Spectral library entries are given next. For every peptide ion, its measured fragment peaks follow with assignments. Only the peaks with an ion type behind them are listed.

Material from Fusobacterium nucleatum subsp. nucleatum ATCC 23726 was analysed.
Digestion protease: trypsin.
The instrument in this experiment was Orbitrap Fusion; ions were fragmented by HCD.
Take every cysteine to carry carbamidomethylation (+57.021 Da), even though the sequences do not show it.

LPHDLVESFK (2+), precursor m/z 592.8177
mz[110.07] = 50 <imm(H)>
mz[120.08] = 40 <imm(F)>
mz[129.10] = 59 <y_1-18>
mz[130.09] = 31 <y_1-17>
mz[147.11] = 52 <y_1>
mz[183.15] = 14 <a_2>
mz[201.12] = 10 <DL-28 internal>
mz[207.12] = 9 <PH-28 internal>
mz[211.14] = 9 <b_2>
mz[229.12] = 13 <DL internal>
mz[235.12] = 36 <PH internal>
mz[253.09] = 35 <HD internal>
mz[294.18] = 27 <y_2>
mz[328.19] = 6 <DLV internal>
mz[330.19] = 9 <b_3-18>
mz[348.20] = 6 <b_3>
mz[350.15] = 12 <PHD internal>
mz[366.18] = 17 <HDL internal>
mz[381.21] = 28 <y_3>
mz[463.23] = 12 <b_4>
mz[465.25] = 18 <HDLV internal>
mz[478.75] = 7 <y_8-18^2>
mz[487.75] = 100 <y_8^2>
mz[492.25] = 8 <y_4-18>
mz[510.26] = 16 <y_4>
mz[536.28] = 35 <y_9^2>
mz[562.30] = 9 <PHDLV internal>
mz[609.33] = 15 <y_5>
mz[691.34] = 7 <PHDLVE internal>
mz[722.41] = 27 <y_6>
mz[837.44] = 65 <y_7>
mz[974.50] = 33 <y_8>
Conf.: secure, 99%